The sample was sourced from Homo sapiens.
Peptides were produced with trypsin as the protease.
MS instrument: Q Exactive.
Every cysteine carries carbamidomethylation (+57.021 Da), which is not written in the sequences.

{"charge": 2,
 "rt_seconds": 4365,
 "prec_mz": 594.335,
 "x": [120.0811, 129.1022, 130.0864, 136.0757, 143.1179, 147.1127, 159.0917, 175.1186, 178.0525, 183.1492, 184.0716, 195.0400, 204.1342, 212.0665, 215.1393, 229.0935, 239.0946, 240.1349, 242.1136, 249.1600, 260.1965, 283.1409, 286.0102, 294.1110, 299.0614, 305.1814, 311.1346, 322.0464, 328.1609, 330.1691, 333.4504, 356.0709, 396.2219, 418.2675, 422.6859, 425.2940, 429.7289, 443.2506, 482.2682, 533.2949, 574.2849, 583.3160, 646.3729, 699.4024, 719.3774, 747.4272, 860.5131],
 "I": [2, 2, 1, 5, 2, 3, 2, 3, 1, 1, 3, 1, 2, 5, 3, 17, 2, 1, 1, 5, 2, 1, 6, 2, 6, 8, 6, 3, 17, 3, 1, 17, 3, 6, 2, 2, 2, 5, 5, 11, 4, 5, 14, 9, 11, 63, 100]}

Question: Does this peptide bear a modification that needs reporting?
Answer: Yes, the peptide is modified: deamidation on N7.

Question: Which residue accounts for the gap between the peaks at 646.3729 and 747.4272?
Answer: Subtraction gives 101.0543, which matches the residue mass of threonine (T) (101.0477).

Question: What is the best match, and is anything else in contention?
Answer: NNVITLN(+0.98)ITGK
Posterior probability: 99%

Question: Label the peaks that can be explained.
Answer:
- y8, 860.5131
- y7, 747.4272
- b3, 328.1609
- b2, 229.0935
- y6, 646.3729
- y5, 533.2949
- y3, 305.1814
- y4, 418.2675
- b3-NH3, 311.1346
- int(ITLN(+0.98)), 443.2506
- b2-NH3, 212.0665
- y1, 147.1127
- int(IT), 215.1393
- int(TLN(+0.98)), 330.1691
- y1-H2O, 129.1022
- y2, 204.1342
- y1-NH3, 130.0864

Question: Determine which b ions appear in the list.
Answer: b2 and b3.

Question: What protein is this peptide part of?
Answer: Beta-galactosidase (GLB1, P16278), residues 458 to 468.

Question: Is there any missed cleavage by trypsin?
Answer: None present.

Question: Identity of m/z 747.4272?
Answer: The ion y7 accounts for m/z 747.4272: the last 7 residues (TLNITGK), charge 1+.